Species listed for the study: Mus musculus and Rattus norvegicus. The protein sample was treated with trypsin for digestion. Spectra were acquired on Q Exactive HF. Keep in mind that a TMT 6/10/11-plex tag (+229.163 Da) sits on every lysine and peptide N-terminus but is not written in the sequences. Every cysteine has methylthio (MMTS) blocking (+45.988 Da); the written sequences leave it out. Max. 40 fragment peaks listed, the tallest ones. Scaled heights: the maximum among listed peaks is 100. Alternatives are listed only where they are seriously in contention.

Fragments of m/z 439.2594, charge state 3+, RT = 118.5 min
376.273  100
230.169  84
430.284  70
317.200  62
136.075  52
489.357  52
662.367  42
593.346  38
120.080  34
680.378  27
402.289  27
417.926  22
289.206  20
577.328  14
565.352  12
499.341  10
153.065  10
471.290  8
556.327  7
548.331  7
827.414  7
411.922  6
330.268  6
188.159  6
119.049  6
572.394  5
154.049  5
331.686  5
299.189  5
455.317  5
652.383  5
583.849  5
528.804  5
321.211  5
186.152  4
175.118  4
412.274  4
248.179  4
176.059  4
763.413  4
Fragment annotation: 376.273 y1 +K, 489.357 y2 +I, 317.200 b1 +S, 430.284 b2 +L, 593.346 b3 +Y, 680.378 b4 +S, 827.414 b5 +M(+15.99), 572.394 y3-CH4SO, 412.274 b2-H2O, 662.367 b4-H2O, 763.413 b5-CH4SO, 289.206 a1, 402.289 a2, 565.352 a3, 652.383 a4, 417.926 parent-CH4SO 3+, 136.075 imm Y, 230.169 tag ion
Ranked matches:
  SLYSM(+15.99)IK (0.99)
PTMs: oxidation on M5 | Calculated monoisotopic mass: 1314.7623 Da | Precursor mass error: -4.5 ppm | Intensity explained: 79% | Observed mass: 1314.756 Da